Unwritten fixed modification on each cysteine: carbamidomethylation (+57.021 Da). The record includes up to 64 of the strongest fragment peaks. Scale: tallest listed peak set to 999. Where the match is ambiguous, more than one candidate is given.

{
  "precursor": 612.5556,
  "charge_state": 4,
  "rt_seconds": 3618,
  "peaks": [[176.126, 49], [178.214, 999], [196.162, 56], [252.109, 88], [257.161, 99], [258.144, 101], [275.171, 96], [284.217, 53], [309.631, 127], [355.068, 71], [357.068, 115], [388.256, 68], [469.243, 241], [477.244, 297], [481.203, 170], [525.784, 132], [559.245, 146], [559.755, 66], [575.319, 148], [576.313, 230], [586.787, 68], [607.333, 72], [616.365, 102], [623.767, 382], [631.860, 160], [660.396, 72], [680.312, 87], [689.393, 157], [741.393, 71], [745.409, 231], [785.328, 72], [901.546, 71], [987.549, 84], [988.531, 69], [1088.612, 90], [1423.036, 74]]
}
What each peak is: 252.109 (b2) | 257.161 (y2-H2O) | 258.144 (y2-NH3) | 275.171 (y2) | 388.256 (y3) | 481.203 (b8^2+) | 559.245 (b10^2+) | 616.365 (y5) | 623.767 (b11^2+) | 680.312 (b12^2+) | 745.409 (y6) | 987.549 (y7)
Proposed sequence: NHCPHLDSVGEITK[GG]EDLIQK (99%)
Elemental formula: C103H167N31O36S
Monoisotopic mass: 2446.1911 Da
Backbone bonds with an ion: 10 of 19
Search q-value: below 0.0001
Protein's organism: Homo sapiens
Measured neutral mass: 2446.193 Da

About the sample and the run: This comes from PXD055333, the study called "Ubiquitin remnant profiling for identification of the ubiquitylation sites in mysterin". Sample from Homo sapiens. Sample details: strain: HEK293T; material: cells; genotype: mysterin RING finger mutant (H4014N) overexpression; extract: K-ε-GG ubiquitin remnant peptide enrichment. Digestion protease: trypsin. How were the spectra acquired? On Orbitrap Fusion Lumos, using HCD.